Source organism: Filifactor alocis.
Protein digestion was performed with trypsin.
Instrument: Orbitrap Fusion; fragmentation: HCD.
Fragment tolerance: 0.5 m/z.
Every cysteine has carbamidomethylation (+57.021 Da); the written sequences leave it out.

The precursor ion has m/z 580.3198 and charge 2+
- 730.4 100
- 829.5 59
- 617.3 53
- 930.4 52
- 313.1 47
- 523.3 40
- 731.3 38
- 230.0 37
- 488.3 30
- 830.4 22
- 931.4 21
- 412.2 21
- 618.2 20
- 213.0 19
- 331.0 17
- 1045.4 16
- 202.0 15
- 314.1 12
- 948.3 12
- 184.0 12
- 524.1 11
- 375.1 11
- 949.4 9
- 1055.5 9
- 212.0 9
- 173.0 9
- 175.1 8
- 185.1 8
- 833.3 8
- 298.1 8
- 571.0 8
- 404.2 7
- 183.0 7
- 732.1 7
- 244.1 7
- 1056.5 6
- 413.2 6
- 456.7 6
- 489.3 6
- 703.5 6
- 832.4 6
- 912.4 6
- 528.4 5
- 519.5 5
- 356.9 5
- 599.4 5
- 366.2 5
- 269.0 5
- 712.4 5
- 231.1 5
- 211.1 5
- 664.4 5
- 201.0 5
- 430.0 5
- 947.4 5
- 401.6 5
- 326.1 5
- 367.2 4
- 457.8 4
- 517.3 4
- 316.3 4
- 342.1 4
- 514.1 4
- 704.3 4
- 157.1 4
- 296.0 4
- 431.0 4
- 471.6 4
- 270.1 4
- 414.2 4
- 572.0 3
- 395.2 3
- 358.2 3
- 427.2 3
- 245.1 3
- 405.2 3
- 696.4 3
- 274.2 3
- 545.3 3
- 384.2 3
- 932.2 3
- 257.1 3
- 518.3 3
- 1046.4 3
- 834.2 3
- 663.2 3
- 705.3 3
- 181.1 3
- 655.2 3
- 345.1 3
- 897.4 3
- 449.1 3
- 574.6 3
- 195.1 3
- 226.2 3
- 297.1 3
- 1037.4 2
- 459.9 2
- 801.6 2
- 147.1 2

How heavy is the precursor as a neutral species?
1158.625 Da, calculated as (m/z − 1.00728) × 2.

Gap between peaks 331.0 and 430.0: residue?
Measured gap 99.0 versus residue mass 99.1: a match to valine (V).

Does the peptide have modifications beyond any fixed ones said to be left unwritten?
Nope.

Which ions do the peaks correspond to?
175.1 is y(1) +R, 274.2 is y(2) +V, 375.1 is y(3) +T, 488.3 is y(4) +L, 617.3 is y(5) +E, 730.4 is y(6) +L, 829.5 is y(7) +V, 930.4 is y(8) +T, 1045.4 is y(9) +D, 523.3 is y(9)++, 230.0 is b(2) +ND, 331.0 is b(3) +T, 430.0 is b(4) +V, 257.1 is y(2)-NH3, 358.2 is y(3)-NH3, 712.4 is y(6)-H2O, 212.0 is b(2)-H2O, 213.0 is b(2)-NH3, 313.1 is b(3)-H2O, 412.2 is b(4)-H2O, 655.2 is b(6)-NH3, 202.0 is a(2), 489.3 is y(4) isotope, 618.2 is y(5) isotope, 731.3 is y(6) isotope, 830.4 is y(7) isotope, 931.4 is y(8) isotope, 1046.4 is y(9) isotope

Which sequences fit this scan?
NDTVLELTVR
P(correct): 0.99

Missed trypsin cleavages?
It has none.

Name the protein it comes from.
Stage 0 sporulation protein A homolog (HMPREF0389_01215, D6GSX8), residues 150 to 159.

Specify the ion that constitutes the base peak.
The annotation at m/z 730.4 is y(6), which stands for the last 6 residues (LELTVR), charge 1+.

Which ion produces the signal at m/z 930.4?
What appears at m/z 930.4 is y(8), namely the last 8 residues (TVLELTVR), charge 1+.